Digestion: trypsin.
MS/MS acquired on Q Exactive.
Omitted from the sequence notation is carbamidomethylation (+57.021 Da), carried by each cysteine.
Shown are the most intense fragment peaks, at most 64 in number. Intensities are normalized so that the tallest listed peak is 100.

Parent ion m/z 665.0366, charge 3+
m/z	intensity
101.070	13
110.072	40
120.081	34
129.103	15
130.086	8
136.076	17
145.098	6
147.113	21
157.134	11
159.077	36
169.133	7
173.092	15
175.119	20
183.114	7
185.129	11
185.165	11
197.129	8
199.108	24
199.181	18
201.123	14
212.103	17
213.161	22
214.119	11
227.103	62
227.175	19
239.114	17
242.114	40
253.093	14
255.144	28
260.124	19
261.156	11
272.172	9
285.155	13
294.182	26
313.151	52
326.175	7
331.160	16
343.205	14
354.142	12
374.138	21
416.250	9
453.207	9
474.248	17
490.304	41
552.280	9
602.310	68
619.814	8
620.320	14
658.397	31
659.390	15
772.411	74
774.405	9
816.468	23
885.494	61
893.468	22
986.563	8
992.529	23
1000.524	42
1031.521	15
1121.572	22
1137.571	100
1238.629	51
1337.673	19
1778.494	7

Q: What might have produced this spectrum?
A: TGTAIIVVTHDLGIGAMAPR
Posterior probability: 0.99

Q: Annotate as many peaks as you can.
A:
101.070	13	unassigned
110.072	40	H immonium
120.081	34	unassigned
129.103	15	unassigned
130.086	8	unassigned
136.076	17	unassigned
145.098	6	int TA-CO
147.113	21	unassigned
157.134	11	int AI-CO
159.077	36	b(2)
169.133	7	unassigned
173.092	15	int TA
175.119	20	y(1)
183.114	7	int VT-H2O
185.129	11	int AI
185.165	11	int IV-CO
197.129	8	unassigned
199.108	24	unassigned
199.181	18	int II-CO
201.123	14	int VT
212.103	17	unassigned
213.161	22	int IV
214.119	11	unassigned
227.103	62	unassigned
227.175	19	int II
239.114	17	int TH
242.114	40	b(3)-H2O
253.093	14	int HD
255.144	28	y(2)-NH3
260.124	19	b(3)
261.156	11	unassigned
272.172	9	y(2)
285.155	13	unassigned
294.182	26	unassigned
313.151	52	b(4)-H2O
326.175	7	unassigned
331.160	16	b(4)
343.205	14	y(3)
354.142	12	int THD
374.138	21	unassigned
416.250	9	unassigned
453.207	9	int VTHD
474.248	17	y(4)
490.304	41	unassigned
552.280	9	unassigned
602.310	68	y(6)
619.814	8	y(12) 2+
620.320	14	unassigned
658.397	31	unassigned
659.390	15	unassigned
772.411	74	y(8)
774.405	9	unassigned
816.468	23	unassigned
885.494	61	y(9)
893.468	22	unassigned
986.563	8	unassigned
992.529	23	unassigned
1000.524	42	y(10)
1031.521	15	unassigned
1121.572	22	unassigned
1137.571	100	y(11)
1238.629	51	y(12)
1337.673	19	unassigned
1778.494	7	unassigned

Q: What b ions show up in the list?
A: b2, b3 and b4.

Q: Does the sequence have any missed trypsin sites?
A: No, none.

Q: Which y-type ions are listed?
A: y1, y2, y3, y4, y6, y8, y9, y10, y11 and y12.

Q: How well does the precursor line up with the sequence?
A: Against the calculated m/z of 665.0348, the error is +2.7 ppm.